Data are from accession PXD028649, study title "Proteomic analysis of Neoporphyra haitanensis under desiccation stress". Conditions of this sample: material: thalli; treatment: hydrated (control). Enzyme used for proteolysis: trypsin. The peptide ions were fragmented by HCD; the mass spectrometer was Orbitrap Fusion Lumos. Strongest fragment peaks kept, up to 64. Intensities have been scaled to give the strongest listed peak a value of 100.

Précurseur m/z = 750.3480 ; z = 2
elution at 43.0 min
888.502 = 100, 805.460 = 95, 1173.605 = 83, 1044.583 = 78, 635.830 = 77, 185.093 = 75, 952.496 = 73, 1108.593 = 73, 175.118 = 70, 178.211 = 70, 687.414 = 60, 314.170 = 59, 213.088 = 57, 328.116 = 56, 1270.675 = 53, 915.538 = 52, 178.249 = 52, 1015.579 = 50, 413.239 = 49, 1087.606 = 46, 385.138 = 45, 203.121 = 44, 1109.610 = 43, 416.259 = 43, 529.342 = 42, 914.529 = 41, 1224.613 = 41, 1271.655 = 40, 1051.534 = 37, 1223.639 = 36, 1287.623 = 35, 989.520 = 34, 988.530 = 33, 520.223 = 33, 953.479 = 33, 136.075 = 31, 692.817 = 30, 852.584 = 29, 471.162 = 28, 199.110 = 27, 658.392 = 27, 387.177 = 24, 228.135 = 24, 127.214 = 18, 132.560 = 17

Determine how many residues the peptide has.
Its length is 12 residues.

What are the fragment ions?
{"y1": 175.12, "y3": 416.26, "y4": 529.34, "y5": 658.39, "y6": 805.46, "y7": 952.50, "y10": 1287.62, "b2": 213.09, "b3": 328.12, "b4": 385.14, "y7-CH4SO": 888.50, "a2": 185.09, "Imm-Y": 136.08}

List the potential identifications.
  DPDGYM(+15.99)FELIQR (0.99)